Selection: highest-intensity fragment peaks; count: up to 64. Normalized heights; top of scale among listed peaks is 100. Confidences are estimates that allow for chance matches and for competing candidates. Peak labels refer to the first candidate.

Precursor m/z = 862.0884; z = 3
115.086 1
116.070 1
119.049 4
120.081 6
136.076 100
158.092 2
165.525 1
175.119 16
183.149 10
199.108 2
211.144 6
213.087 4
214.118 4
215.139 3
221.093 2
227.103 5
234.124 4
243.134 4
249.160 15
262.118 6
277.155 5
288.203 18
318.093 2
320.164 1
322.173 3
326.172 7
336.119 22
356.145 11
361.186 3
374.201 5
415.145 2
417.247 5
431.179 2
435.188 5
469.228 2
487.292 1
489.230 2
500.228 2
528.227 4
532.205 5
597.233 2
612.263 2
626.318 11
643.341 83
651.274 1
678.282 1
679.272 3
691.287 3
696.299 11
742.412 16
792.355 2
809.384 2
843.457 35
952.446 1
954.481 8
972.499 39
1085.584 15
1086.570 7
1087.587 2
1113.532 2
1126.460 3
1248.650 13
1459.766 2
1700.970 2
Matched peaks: 175.119 = y1, 288.203 = y2, 417.247 = y3, 643.341 = y5, 322.173 = y5²⁺, 742.412 = y6, 843.457 = y7, 972.499 = y8, 1085.584 = y9, 1248.650 = y10, 336.119 = b3, 435.188 = b4, 696.299 = b6, 809.384 = b7, 1126.460 = b10, 158.092 = y1-NH3, 626.318 = y5-NH3, 954.481 = y8-H2O, 532.205 = b5-NH3, 678.282 = b6-H2O, 679.272 = b6-NH3, 792.355 = b7-NH3, 183.149 = internal-PI-CO, 199.108 = internal-PE-CO, 211.144 = internal-PI, 213.087 = internal-DP, 214.118 = internal-VN, 215.139 = internal-IE-CO, 221.093 = internal-GY, 227.103 = internal-PE, 234.124 = internal-NF-CO, 243.134 = internal-IE, 249.160 = internal-IY-CO, 262.118 = internal-NF, 277.155 = internal-IY, 318.093 = internal-SDD, 320.164 = internal-GYV, 326.172 = internal-DPI, 356.145 = internal-PEE, 361.186 = internal-VNF, 415.145 = internal-SDDP, 431.179 = internal-ISDD, 469.228 = internal-PEEI, 487.292 = internal-PIYI, 120.081 = imm F, 136.076 = imm Y
Proposed sequence: DGYVNFISDDPIYIETVPEEIR
Posterior probability: 0.99
Chemical formula: C117H174N26O40 | Precursor mass error: +2.1 ppm | Intensity explained: 92% | Cleavages seen: 14 of 21 | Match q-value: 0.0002 | Order not fixed by the main ion series: D1-Y3, N5-F6, S8-D10, P11-I12, P18-E19

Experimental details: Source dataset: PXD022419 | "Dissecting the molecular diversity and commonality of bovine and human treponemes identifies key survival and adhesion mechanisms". enzyme=trypsin. For these measurements the instrument was Q Exactive.